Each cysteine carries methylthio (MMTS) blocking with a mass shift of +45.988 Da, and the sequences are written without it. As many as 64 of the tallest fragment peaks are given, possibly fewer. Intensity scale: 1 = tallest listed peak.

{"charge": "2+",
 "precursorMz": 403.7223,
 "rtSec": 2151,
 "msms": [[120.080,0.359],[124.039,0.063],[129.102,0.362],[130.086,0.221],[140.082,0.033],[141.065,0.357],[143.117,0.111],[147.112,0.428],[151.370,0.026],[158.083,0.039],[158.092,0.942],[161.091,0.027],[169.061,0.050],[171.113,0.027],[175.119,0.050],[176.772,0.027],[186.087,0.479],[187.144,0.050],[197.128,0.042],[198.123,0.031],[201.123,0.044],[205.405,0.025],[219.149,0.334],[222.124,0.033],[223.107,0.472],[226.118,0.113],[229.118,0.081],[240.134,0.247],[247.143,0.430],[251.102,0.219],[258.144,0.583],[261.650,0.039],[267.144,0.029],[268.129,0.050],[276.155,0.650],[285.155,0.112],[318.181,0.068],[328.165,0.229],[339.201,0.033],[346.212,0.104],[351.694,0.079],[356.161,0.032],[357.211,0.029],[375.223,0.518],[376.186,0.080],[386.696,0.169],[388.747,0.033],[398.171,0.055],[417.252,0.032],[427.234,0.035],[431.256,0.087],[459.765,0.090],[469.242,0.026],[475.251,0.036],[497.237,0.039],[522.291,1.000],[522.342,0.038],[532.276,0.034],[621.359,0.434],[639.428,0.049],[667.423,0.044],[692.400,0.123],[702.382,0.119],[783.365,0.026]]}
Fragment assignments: 147.112 [y1]; 276.155 [y2]; 375.223 [y3]; 522.291 [y4]; 261.650 [y4 2+]; 621.359 [y5]; 692.400 [y6]; 186.087 [b2]; 285.155 [b3]; 129.102 [y1-H2O]; 130.086 [y1-NH3]; 258.144 [y2-H2O]; 357.211 [y3-H2O]; 169.061 [b2-NH3]; 267.144 [b3-H2O]; 268.129 [b3-NH3]; 158.092 [a2]; 143.117 [int(AV-CO)]; 171.113 [int(AV)]; 201.123 [int(VE-CO)]; 219.149 [int(VF-CO)]; 229.118 [int(VE)]; 247.143 [int(VF)]; 318.181 [int(AVF)]; 346.212 [int(VFV)]; 376.186 [int(FVE)]; 417.252 [int(AVFV)]; 475.251 [int(VFVE)]; 120.080 [imm. F]
Sequences that fit:
1. NAVFVEK	99%
Mods: none | Theoretical neutral mass: 805.4334 Da | Error: -4.2 ppm | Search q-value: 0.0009 | Measured neutral mass: 805.430 Da

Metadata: Sample: Marchantia polymorpha. The protein sample was treated with trypsin for digestion. Instrument used: Orbitrap Exploris 480. Fragmentation used: HCD.